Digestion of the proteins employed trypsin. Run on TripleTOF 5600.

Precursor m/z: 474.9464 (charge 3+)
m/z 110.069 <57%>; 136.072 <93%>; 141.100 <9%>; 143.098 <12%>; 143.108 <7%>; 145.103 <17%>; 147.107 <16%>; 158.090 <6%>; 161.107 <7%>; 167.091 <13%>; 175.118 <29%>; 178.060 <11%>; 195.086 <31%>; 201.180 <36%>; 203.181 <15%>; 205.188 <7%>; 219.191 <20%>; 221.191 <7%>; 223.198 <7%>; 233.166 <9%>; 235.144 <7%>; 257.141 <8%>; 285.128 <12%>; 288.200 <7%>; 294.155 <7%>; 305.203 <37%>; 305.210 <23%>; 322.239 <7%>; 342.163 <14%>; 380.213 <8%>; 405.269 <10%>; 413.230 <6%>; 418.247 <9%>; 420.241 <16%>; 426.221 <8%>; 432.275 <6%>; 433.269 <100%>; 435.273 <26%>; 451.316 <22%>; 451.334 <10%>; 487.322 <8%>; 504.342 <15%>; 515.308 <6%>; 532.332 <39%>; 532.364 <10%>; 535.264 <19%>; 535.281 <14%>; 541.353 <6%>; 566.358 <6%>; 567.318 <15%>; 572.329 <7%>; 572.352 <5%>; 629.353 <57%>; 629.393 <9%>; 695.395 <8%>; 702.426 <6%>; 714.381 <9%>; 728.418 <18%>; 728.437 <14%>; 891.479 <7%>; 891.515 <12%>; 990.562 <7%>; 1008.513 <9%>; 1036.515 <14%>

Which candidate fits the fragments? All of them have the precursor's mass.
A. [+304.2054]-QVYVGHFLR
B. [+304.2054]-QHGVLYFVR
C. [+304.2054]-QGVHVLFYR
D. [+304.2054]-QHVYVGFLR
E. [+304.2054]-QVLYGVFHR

[+304.2054]-QVYVGHFLR, listed as A. Matched fragment ions of the b and y series: 11 for A, 3 for B, 3 for C, 5 for D and 5 for E.

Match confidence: secure, 99%
What each peak is:
433.27	b1
110.07	Imm-H
629.35	y5
532.33	b2
175.12	y1
435.27	y3
305.21	tag ion
728.42	y6
504.34	a2
405.27	a1
418.25	y3-NH3
695.40	b3
288.20	y2
294.16	internal VGH
572.33	y4
990.56	y8
891.48	y7
158.09	y1-NH3
515.31	b2-NH3